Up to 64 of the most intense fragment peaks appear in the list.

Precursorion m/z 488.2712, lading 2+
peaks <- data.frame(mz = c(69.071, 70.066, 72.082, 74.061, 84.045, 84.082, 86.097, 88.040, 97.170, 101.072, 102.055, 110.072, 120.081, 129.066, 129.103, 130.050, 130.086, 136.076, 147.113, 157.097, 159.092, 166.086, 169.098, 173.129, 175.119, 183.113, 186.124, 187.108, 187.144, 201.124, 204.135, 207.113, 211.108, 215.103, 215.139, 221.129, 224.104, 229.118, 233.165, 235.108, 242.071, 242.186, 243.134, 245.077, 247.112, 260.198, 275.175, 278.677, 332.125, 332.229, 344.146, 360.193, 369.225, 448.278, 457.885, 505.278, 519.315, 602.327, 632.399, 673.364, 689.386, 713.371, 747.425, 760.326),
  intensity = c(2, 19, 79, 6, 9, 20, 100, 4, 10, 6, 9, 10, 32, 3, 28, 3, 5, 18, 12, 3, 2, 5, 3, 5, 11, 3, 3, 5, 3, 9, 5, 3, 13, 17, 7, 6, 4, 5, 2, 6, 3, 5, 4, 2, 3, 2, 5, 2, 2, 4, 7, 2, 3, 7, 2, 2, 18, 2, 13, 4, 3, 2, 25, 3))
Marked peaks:
ion	m/z
imm(V)	72.082
imm(T)	74.061
imm(K-NH3)	84.082
imm(L/I)	86.097
imm(D)	88.040
a1	102.055
y1-H2O	129.103
b1	130.050
y1-NH3	130.086
y1	147.113
internal VD-CO	187.108
internal TI-CO	187.144
a2	201.124
b2-H2O	211.108
internal VD	215.103
internal TI	215.139
b2	229.118
y2-H2O	242.186
y2	260.198
b3	344.146
y4	448.278
y5	519.315
y6	632.399
y7	747.425
Possible peptides: {"[+42.0106]-SVDIASTIK": "very high"}
Modified residues: acetylation on the N-terminus; Chemical formula: C42H74N10O16; Precursor error: -0.6 ppm; Protein match: DNA ligase 4 (DNAlig4, Q8MS06); Taxon: Drosophila melanogaster; Observed mass: 974.528 Da; Stretches of unproven order: S6-T7

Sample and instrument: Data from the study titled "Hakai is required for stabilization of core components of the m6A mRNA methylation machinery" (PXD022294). The sample is from Drosophila melanogaster. Digest: trypsin. Fragment spectra were generated by HCD and measured on Q Exactive Plus.